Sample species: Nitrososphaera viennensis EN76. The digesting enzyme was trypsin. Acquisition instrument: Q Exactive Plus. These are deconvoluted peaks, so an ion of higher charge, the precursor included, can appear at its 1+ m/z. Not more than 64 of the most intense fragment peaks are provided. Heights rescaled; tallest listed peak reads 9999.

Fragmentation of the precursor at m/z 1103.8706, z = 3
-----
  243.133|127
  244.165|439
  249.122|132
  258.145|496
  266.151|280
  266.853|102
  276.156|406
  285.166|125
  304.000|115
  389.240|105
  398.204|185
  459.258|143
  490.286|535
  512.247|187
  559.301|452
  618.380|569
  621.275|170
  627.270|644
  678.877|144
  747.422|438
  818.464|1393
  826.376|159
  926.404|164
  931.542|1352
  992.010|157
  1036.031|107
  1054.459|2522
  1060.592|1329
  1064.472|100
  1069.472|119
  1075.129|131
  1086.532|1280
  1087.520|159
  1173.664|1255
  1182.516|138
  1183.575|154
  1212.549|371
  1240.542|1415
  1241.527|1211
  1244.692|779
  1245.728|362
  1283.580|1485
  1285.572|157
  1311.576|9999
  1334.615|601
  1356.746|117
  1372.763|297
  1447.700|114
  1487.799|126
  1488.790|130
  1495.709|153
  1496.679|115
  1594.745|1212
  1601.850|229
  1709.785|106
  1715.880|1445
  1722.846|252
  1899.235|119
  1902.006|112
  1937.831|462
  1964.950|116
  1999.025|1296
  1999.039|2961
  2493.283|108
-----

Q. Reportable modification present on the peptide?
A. No reportable modification.

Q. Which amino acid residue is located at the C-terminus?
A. K, lysine.

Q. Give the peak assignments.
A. y2 (276.156), y3 (389.240), y4 (490.286), y5 (618.380), y6 (747.422), y7 (818.464), y8 (931.542), y9 (1060.592), y10 (1173.664), y11 (1244.692), y12 (1372.763), y13 (1487.799), y14 (1601.850), y15 (1715.880), y17 (1902.006), y18 (1999.039), b2 (249.122), b8 (926.404), b10 (1054.459), b11 (1240.542), b12 (1311.576), b15 (1594.745), b18 (1937.831), y2-H2O (258.145), y25-NH3++ (1334.615), a11 (1212.549), a12 (1283.580), int. LE (243.133), int. PSVN (398.204), int. PSVNN (512.247), int. PSVNND (627.270), y13 isotope (1488.790)

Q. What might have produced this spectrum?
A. FTYGRGDEGAWAPSVNNDQALEIAEKTIEK
Certainty: 0.99

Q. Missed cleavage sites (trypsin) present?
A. 2, namely after R5 and K26.